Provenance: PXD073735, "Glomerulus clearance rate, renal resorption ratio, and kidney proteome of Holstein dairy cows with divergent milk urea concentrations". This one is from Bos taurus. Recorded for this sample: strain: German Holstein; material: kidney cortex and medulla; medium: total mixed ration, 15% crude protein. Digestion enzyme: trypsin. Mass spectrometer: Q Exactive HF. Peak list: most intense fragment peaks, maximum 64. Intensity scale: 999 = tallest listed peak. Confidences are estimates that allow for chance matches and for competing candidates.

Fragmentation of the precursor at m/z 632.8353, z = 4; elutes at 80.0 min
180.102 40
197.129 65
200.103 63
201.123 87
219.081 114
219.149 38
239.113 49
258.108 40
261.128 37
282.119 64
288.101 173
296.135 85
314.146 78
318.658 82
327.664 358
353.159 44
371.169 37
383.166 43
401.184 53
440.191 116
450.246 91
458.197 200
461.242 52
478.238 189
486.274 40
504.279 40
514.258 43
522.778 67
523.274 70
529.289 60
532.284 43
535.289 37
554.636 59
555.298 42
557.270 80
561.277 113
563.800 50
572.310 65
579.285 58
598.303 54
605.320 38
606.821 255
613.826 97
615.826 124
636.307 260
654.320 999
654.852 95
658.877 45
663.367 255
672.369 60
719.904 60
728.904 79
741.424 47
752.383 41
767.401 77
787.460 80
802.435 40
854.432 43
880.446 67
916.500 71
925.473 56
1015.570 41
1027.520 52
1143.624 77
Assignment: QAAQKLEQFVSLLM(+15.99)ASIPVSGHTG (0.99)
PTMs: oxidation on M14
Error: +0.6 ppm
Matched intensity: 76%
Bonds covered: 15 of 23
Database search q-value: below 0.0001
Precursor neutral mass: 2527.312 Da
Order taken from the database: Q1-A2, A3-E7, Q8-F9, H22-G24
Peak identities:
197.13  int. PV
200.10  b2
201.12  int. SL
219.08  int. M(+15.99)A
239.11  int. HT
258.11  int. EQ
261.13  int. LM(+15.99)
282.12  int. SGH
296.14  y3-H2O
314.15  y3
318.66  y7-H2O^2+
327.66  y7^2+
353.16  y4-H2O
371.17  y4
383.17  int. SGHT
440.19  y5-H2O
458.20  y5
461.24  int. SLLM(+15.99)
478.24  int. PVSGH
514.26  b9-NH3^2+
522.78  b9^2+
557.27  y6
563.80  b10-NH3^2+
572.31  b10^2+
579.29  int. PVSGHT
606.82  b11-H2O^2+
615.83  b11^2+
636.31  y7-H2O
654.32  y7
663.37  b12-H2O^2+
672.37  b12^2+
719.90  b13-H2O^2+
728.90  b13^2+
752.38  b7-NH3
767.40  y8
802.44  b14^2+
854.43  y9
880.45  y17^2+
925.47  y10
1027.52  b9-NH3
1143.62  b10